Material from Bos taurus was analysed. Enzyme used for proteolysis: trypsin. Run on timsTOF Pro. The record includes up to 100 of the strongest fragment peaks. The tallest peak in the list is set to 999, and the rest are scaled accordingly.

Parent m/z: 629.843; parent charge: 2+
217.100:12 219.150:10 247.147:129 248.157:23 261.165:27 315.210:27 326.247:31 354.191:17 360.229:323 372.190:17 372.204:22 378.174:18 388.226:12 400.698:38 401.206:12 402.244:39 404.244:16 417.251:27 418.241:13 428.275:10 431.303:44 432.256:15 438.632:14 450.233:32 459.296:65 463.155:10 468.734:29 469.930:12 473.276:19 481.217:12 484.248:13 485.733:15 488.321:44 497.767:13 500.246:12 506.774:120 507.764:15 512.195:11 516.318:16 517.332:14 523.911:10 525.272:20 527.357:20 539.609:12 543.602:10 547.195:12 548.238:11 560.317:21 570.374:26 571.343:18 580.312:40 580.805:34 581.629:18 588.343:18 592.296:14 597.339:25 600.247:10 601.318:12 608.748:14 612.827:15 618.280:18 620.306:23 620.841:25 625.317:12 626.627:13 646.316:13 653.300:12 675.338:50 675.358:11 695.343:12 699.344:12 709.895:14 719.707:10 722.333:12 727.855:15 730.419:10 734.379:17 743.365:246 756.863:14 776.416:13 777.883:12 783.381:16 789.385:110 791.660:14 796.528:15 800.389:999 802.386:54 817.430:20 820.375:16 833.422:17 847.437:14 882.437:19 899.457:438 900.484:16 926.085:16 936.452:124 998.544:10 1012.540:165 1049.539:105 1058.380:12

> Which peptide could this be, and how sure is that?
* VFLVGPEDGGIR, probability 99%

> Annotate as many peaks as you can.
219.150 -> a2, 247.147 -> b2, 360.229 -> b3, 372.190 -> y7++, 400.698 -> y8++, 402.244 -> y4, 417.251 -> int FLVG, 431.303 -> a4, 450.233 -> y9++, 459.296 -> b4, 488.321 -> a5, 497.767 -> y10-H2O++, 500.246 -> y5-NH3, 506.774 -> y10++, 516.318 -> b5, 580.312 -> y11++, 620.841 -> parent-H2O++, 646.316 -> y6, 743.365 -> y7, 800.389 -> y8, 882.437 -> y9-NH3, 899.457 -> y9, 1012.540 -> y10

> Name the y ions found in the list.
y4, y6, y7, y8, y9, y10 and y11.